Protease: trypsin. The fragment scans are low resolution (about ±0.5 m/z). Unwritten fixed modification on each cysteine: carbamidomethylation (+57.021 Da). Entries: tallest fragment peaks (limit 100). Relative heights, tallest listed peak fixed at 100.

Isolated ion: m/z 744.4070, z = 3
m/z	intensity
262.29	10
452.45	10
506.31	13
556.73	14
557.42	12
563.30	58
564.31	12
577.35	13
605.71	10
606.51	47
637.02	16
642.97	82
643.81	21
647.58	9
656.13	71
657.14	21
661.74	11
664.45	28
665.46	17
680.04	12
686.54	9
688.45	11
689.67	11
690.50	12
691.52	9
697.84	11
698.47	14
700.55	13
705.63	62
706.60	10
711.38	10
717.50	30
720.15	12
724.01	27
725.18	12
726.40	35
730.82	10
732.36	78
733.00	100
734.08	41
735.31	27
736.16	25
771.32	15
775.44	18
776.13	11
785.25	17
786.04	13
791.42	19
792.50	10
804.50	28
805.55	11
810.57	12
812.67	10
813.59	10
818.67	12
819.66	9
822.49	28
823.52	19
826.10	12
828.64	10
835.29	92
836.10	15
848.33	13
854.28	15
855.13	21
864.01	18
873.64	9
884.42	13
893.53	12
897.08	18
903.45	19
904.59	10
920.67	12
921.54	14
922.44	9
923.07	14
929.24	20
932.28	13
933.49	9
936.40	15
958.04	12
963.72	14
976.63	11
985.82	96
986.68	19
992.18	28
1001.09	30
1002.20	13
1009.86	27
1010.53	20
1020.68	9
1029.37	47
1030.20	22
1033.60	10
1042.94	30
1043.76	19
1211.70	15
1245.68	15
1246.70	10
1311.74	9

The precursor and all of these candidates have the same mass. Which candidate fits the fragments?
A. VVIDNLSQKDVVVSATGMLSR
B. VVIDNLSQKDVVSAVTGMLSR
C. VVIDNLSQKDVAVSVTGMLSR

Option A. Match counts for b and y ions: 18 for A, 16 for B and 15 for C.

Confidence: very strong
Fragment matches: y2 (262.29), y4 (506.31), y5 (563.30), y5 13C (564.31), b11++ (606.51), b12++ (656.13), y6 (664.45), b13++ (705.63), y8 (822.49), y8 13C (823.52), b16++ (835.29), y9-H2O or y17++ (903.45), y9 (921.54), y9 13C (922.44), b18++ (929.24), b19++ (985.82), y10 (1020.68), b20++ (1029.37), b11 (1211.70)